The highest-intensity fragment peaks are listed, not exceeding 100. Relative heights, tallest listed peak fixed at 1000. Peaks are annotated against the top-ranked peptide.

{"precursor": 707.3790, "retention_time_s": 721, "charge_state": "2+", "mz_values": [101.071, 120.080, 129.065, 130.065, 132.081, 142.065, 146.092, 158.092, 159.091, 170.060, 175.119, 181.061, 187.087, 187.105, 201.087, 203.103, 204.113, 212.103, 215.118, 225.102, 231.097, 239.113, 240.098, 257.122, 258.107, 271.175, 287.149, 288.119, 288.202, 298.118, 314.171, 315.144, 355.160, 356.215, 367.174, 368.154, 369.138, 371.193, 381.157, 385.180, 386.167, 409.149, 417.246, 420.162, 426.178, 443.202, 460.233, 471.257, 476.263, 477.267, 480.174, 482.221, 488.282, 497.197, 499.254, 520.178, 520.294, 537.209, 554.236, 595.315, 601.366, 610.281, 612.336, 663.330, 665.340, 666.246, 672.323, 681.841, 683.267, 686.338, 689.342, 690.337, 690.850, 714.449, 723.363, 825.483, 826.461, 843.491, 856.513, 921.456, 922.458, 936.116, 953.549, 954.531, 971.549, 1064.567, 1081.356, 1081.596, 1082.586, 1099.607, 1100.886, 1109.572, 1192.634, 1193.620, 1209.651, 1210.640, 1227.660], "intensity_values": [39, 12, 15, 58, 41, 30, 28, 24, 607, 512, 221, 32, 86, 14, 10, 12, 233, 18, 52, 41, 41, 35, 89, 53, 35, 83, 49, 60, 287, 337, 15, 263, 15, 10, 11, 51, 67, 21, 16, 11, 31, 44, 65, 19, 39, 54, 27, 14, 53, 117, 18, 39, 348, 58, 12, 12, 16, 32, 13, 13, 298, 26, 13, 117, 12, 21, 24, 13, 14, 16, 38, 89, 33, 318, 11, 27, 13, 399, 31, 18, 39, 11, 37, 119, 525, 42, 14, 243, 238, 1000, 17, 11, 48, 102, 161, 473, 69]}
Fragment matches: 175.119: y1; 288.202: y2; 417.246: y3; 488.282: y4; 601.366: y5; 714.449: y6; 843.491: y7; 971.549: y8; 1099.607: y9; 1227.660: y10; 315.144: b2; 443.202: b3; 158.092: y1-NH3; 271.175: y2-NH3; 471.257: y4-NH3; 825.483: y7-H2O; 826.461: y7-NH3; 954.531: y8-NH3; 1081.596: y9-H2O; 1082.586: y9-NH3; 1209.651: y10-H2O; 1210.640: y10-NH3; 298.118: b2-NH3; 426.178: b3-NH3; 554.236: b4-NH3; 287.149: a2; 201.087: internal-AE; 240.098: internal-QE-H2O; 257.122: internal-QQ; 258.107: internal-QE; 314.171: internal-IAE; 356.215: internal-ELI; 368.154: internal-QQE-H2O; 371.193: internal-QEL; 385.180: internal-QQQ; 386.167: internal-QQE; 101.071: Imm-Q; 159.091: Imm-W
Best candidate: WQQQELIAELR, very high
Molecular formula: C63H100N18O19; Calculated mass: 1412.7412 Da; Matched intensity: 71%; Backbone bonds with an ion: 10 of 10; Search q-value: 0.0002; Precursor neutral mass: 1412.743 Da; Residues the ladder does not order: none

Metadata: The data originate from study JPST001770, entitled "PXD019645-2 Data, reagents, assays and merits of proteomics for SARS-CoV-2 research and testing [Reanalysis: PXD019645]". Proteolysis was carried out with trypsin. The data come from Orbitrap Fusion Lumos.